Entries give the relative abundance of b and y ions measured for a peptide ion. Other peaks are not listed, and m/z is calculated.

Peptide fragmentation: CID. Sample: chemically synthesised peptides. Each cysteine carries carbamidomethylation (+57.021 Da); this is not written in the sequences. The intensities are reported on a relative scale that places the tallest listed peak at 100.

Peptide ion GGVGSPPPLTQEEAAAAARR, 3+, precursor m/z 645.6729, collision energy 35
"214.119","1" <b3>
"237.151","1" <y4²⁺>
"271.140","1" <b4>
"308.188","1" <y6²⁺>
"331.220","1" <y2>
"343.706","1" <y7²⁺>
"358.172","7" <b5>
"402.257","1" <y3>
"408.228","1" <y8²⁺>
"455.225","1" <b6>
"473.294","1" <y4>
"544.331","1" <y5>
"552.278","1" <b7>
"587.302","1" <y11²⁺>
"615.369","1" <y6>
"649.330","1" <b8>
"686.406","1" <y7>
"692.371","3" <y13²⁺>
"740.897","14" <y14²⁺>
"762.414","1" <b9>
"789.423","100" <y15²⁺>
"815.448","1" <y8>
"832.939","11" <y16²⁺>
"861.450","20" <y17²⁺>
"863.462","1" <b10>
"880.950","1" <b19²⁺>
"939.495","1" <y19²⁺>
"991.521","1" <b11>
"1072.549","1" <y10>
"1120.563","1" <b12>
"1173.597","1" <y11>
"1249.606","1" <b13>
"1391.680","1" <b15>

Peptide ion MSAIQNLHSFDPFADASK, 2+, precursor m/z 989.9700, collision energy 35
"290.117","1" <b3>
"305.182","3" <y3>
"403.201","2" <b4>
"420.209","4" <y4>
"491.246","4" <y5>
"499.235","1" <y9²⁺>
"531.260","1" <b5>
"565.277","1" <b10²⁺>
"611.280","2" <y11²⁺>
"638.314","1" <y6>
"645.302","2" <b6>
"667.822","1" <y12²⁺>
"671.316","1" <b12²⁺>
"724.844","1" <y13²⁺>
"735.367","100" <y7>
"744.851","1" <b13²⁺>
"758.387","6" <b7>
"780.369","8" <b14²⁺>
"788.873","2" <y14²⁺>
"837.883","2" <b15²⁺>
"845.415","8" <y15²⁺>
"850.394","12" <y8>
"873.401","2" <b16²⁺>
"880.934","8" <y16²⁺>
"895.445","20" <b8>
"916.917","2" <b17²⁺>
"924.450","3" <y17²⁺>
"982.477","6" <b9>
"997.463","3" <y9>
"1084.495","31" <y10>
"1129.546","7" <b10>
"1221.553","35" <y11>
"1244.573","82" <b11>
"1334.638","8" <y12>
"1341.626","1" <b12>
"1448.680","8" <y13>
"1488.694","4" <b13>
"1559.731","9" <b14>
"1576.739","3" <y14>
"1674.758","10" <b15>
"1689.823","1" <y15>
"1745.795","3" <b16>
"1760.860","1" <y16>
"1832.827","1" <b17>
"1847.892","1" <y17>

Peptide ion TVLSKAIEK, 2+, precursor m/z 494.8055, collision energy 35
"147.113","6" <y1>
"201.123","34" <b2>
"265.171","1" <b5²⁺>
"276.155","6" <y2>
"294.689","1" <y5²⁺>
"314.207","5" <b3>
"338.205","2" <y6²⁺>
"357.231","1" <b7²⁺>
"389.239","8" <y3>
"394.747","100" <y7²⁺>
"401.239","4" <b4>
"421.753","2" <b8²⁺>
"444.282","7" <y8²⁺>
"460.277","12" <y4>
"529.334","4" <b5>
"588.372","8" <y5>
"600.372","4" <b6>
"675.404","37" <y6>
"713.456","9" <b7>
"788.488","97" <y7>
"842.498","18" <b8>
"887.556","1" <y8>

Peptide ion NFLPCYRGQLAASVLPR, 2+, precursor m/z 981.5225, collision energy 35
"272.172","1" <y2>
"375.203","37" <b3>
"385.256","18" <y3>
"472.255","4" <b4>
"484.324","12" <y4>
"504.740","2" <b8²⁺>
"506.301","1" <y10²⁺>
"568.769","1" <b9²⁺>
"571.356","21" <y5>
"584.352","3" <y11²⁺>
"632.286","3" <b5>
"642.393","27" <y6>
"660.830","4" <b11²⁺>
"665.883","5" <y12²⁺>
"696.348","6" <b12²⁺>
"713.430","38" <y7>
"739.864","11" <b13²⁺>
"789.398","9" <b14²⁺>
"794.425","93" <y14²⁺>
"795.349","25" <b6>
"826.515","32" <y8>
"845.940","4" <b15²⁺>
"850.967","28" <y15²⁺>
"894.467","2" <b16²⁺>
"924.501","7" <y16²⁺>
"951.451","39" <b7>
"954.573","15" <y9>
"1008.472","9" <b8>
"1011.595","100" <y10>
"1136.531","12" <b9>
"1167.696","5" <y11>
"1249.615","12" <b10>
"1320.652","15" <b11>
"1330.759","4" <y12>
"1391.689","18" <b12>
"1478.721","5" <b13>
"1490.790","1" <y13>
"1577.789","21" <b14>
"1587.842","5" <y14>
"1690.873","42" <b15>
"1787.926","6" <b16>

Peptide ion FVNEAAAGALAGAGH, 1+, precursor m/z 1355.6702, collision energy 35
"412.194","16" <y5>
"490.230","6" <b4>
"525.278","50" <y6>
"561.267","8" <b5>
"596.315","27" <y7>
"632.304","7" <b6>
"653.337","100" <y8>
"703.341","10" <b7>
"724.374","76" <y9>
"760.362","21" <b8>
"795.411","62" <y10>
"831.400","62" <b9>
"866.448","51" <y11>
"944.484","79" <b10>
"995.490","22" <y12>
"1015.521","66" <b11>
"1072.542","46" <b12>
"1109.533","58" <y13>
"1143.579","63" <b13>
"1200.601","58" <b14>
"1208.602","6" <y14>

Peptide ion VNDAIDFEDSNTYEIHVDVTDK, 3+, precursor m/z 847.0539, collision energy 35
"262.140","1" <y2>
"289.145","1" <y5²⁺>
"329.146","4" <b3>
"363.187","1" <y3>
"400.183","4" <b4>
"407.209","1" <y7²⁺>
"462.256","1" <y4>
"463.751","1" <y8²⁺>
"513.267","5" <b5>
"528.272","1" <y9²⁺>
"577.283","1" <y5>
"628.294","3" <b6>
"660.328","1" <y11²⁺>
"676.351","2" <y6>
"760.865","7" <y13²⁺>
"775.362","4" <b7>
"813.410","5" <y7>
"818.378","14" <y14²⁺>
"882.900","18" <y15²⁺>
"904.405","2" <b8>
"926.494","2" <y8>
"932.405","1" <b16²⁺>
"956.434","27" <y16²⁺>
"981.939","1" <b17²⁺>
"1013.947","100" <y17²⁺>
"1019.432","2" <b9>
"1039.453","1" <b18²⁺>
"1055.537","2" <y9>
"1088.987","1" <b19²⁺>
"1106.464","17" <b10>
"1139.511","1" <b20²⁺>
"1218.600","1" <y10>
"1319.648","1" <y11>
"1321.554","1" <b12>
"1433.691","1" <y12>
"1484.618","1" <b13>
"1520.723","1" <y13>
"1635.750","1" <y14>
"1863.803","1" <b16>

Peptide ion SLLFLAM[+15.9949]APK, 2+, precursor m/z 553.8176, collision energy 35
"201.123","24" <b2>
"244.166","16" <y2>
"314.207","34" <b3>
"315.203","33" <y3>
"323.683","1" <y6²⁺>
"397.217","1" <y7²⁺>
"453.760","79" <y8²⁺>
"461.276","26" <b4>
"462.238","26" <y4>
"510.302","2" <y9²⁺>
"533.275","66" <y5>
"574.360","25" <b5>
"645.397","16" <b6>
"646.359","60" <y6>
"792.432","30" <b7>
"793.428","100" <y7>
"863.470","28" <b8>
"906.512","52" <y8>
"960.522","2" <b9>
"1019.596","1" <y9>

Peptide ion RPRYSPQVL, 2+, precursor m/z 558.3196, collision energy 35
"231.170","6" <y2>
"254.161","13" <b2>
"287.166","1" <b4²⁺>
"330.682","3" <b5²⁺>
"359.229","1" <y3>
"379.209","7" <b6²⁺>
"410.262","7" <b3>
"431.743","1" <y7²⁺>
"443.238","100" <b7²⁺>
"456.282","12" <y4>
"480.269","1" <y8²⁺>
"492.772","42" <b8²⁺>
"543.314","24" <y5>
"573.326","3" <b4>
"660.358","4" <b5>
"706.377","1" <y6>
"757.410","2" <b6>
"862.478","11" <y7>
"885.469","7" <b7>
"959.531","22" <y8>
"984.537","1" <b8>

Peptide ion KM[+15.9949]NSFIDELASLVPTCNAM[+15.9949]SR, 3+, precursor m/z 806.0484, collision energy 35
"239.110","1" <b4²⁺>
"262.151","1" <y2>
"276.138","1" <b2>
"369.186","1" <b6²⁺>
"390.181","1" <b3>
"409.186","1" <y3>
"428.176","2" <y7²⁺>
"476.702","14" <y8²⁺>
"477.213","7" <b4>
"480.223","1" <y4>
"491.221","1" <b8²⁺>
"526.237","7" <y9²⁺>
"583.282","2" <b10²⁺>
"594.266","2" <y5>
"624.281","2" <b5>
"626.295","5" <y11²⁺>
"626.798","5" <b11²⁺>
"661.813","4" <y12²⁺>
"683.340","21" <b12²⁺>
"732.874","88" <b13²⁺>
"737.365","6" <b6>
"754.297","6" <y6>
"781.400","7" <b14²⁺>
"782.877","5" <y14²⁺>
"831.924","2" <b15²⁺>
"840.390","2" <y15²⁺>
"852.392","2" <b7>
"855.345","4" <y7>
"911.939","3" <b16²⁺>
"952.398","100" <y8>
"970.466","3" <y17²⁺>
"981.435","4" <b8>
"1004.479","2" <b18²⁺>
"1013.982","3" <y18²⁺>
"1051.466","14" <y9>
"1071.004","2" <y19²⁺>
"1077.997","3" <b19²⁺>
"1094.519","3" <b9>
"1144.521","3" <y20²⁺>
"1164.550","2" <y10>
"1165.556","1" <b10>
"1251.582","1" <y11>
"1252.588","2" <b11>
"1322.619","1" <y12>
"1365.672","2" <b12>
"1435.703","1" <y13>
"1464.740","6" <b13>
"1679.773","1" <y15>

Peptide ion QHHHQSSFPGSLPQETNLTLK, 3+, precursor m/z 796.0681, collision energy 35
"260.197","1" <y2>
"266.125","1" <b2>
"345.213","1" <y6²⁺>
"361.245","2" <y3>
"378.170","1" <b6²⁺>
"403.184","2" <b3>
"474.329","1" <y4>
"495.220","4" <b8²⁺>
"522.290","41" <y9²⁺>
"540.243","1" <b4>
"543.747","3" <b9²⁺>
"572.258","3" <b10²⁺>
"578.832","8" <y10²⁺>
"588.372","4" <y5>
"615.774","6" <b11²⁺>
"622.348","2" <y11²⁺>
"668.301","2" <b5>
"672.316","35" <b12²⁺>
"689.419","8" <y6>
"699.385","55" <y13²⁺>
"720.842","7" <b13²⁺>
"755.333","2" <b6>
"772.920","15" <y14²⁺>
"784.871","25" <b14²⁺>
"816.436","3" <y15²⁺>
"818.462","6" <y7>
"842.365","2" <b7>
"849.393","3" <b15²⁺>
"859.952","2" <y16²⁺>
"899.916","3" <b16²⁺>
"923.981","4" <y17²⁺>
"946.520","4" <y8>
"956.938","4" <b17²⁺>
"989.434","12" <b8>
"992.510","5" <y18²⁺>
"1013.480","4" <b18²⁺>
"1043.573","100" <y9>
"1061.040","10" <y19²⁺>
"1086.486","1" <b9>
"1120.546","3" <b20²⁺>
"1129.569","3" <y20²⁺>
"1143.508","2" <b10>
"1156.657","7" <y10>
"1230.540","1" <b11>
"1243.689","2" <y11>
"1300.711","3" <y12>
"1343.624","6" <b12>
"1397.763","6" <y13>
"1544.832","1" <y14>
"1568.735","1" <b14>

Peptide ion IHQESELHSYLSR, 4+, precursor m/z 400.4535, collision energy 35
"126.079","1" <b2²⁺>
"175.119","2" <y1>
"188.121","2" <y3²⁺>
"190.108","1" <b3²⁺>
"251.150","27" <b2>
"254.629","27" <b4²⁺>
"254.801","27" <y6³⁺>
"262.151","31" <y2>
"269.653","1" <y4²⁺>
"298.145","49" <b5²⁺>
"313.169","12" <y5²⁺>
"325.495","4" <b8³⁺>
"362.667","18" <b6²⁺>
"364.521","16" <y9³⁺>
"375.235","19" <y3>
"379.209","14" <b3>
"381.698","20" <y6²⁺>
"407.535","1" <y10³⁺>
"419.209","1" <b7²⁺>
"438.240","100" <y7²⁺>
"446.554","1" <b11³⁺>
"450.221","12" <y11³⁺>
"475.565","1" <b12³⁺>
"487.738","6" <b8²⁺>
"495.908","47" <y12³⁺>
"502.762","80" <y8²⁺>
"508.251","22" <b4>
"531.254","2" <b9²⁺>
"538.298","7" <y4>
"546.278","80" <y9²⁺>
"595.283","15" <b5>
"610.799","2" <y10²⁺>
"612.786","12" <b10²⁺>
"625.330","11" <y5>
"669.328","1" <b11²⁺>
"674.828","1" <y11²⁺>
"724.326","1" <b6>
"743.358","1" <y12²⁺>
"762.389","1" <y6>
"837.410","1" <b7>
"875.473","1" <y7>
"974.469","1" <b8>

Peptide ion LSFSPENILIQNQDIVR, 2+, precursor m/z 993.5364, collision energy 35
"348.192","1" <b3>
"387.271","4" <y3>
"435.224","4" <b4>
"502.298","9" <y4>
"532.277","1" <b5>
"630.357","10" <y5>
"661.319","2" <b6>
"663.380","2" <y11²⁺>
"744.400","41" <y6>
"775.362","4" <b7>
"776.428","43" <y13²⁺>
"819.944","18" <y14²⁺>
"872.458","100" <y7>
"888.446","17" <b8>
"893.478","9" <y15²⁺>
"936.994","2" <y16²⁺>
"985.543","50" <y8>
"1001.530","2" <b9>
"1098.627","81" <y9>
"1114.614","19" <b10>
"1211.711","10" <y10>
"1242.673","12" <b11>
"1325.754","9" <y11>
"1356.716","3" <b12>
"1454.796","2" <y12>
"1484.774","4" <b13>
"1551.849","21" <y13>
"1599.801","3" <b14>
"1638.881","1" <y14>
"1712.885","3" <b15>
"1785.949","1" <y15>
"1811.954","5" <b16>
"1872.981","1" <y16>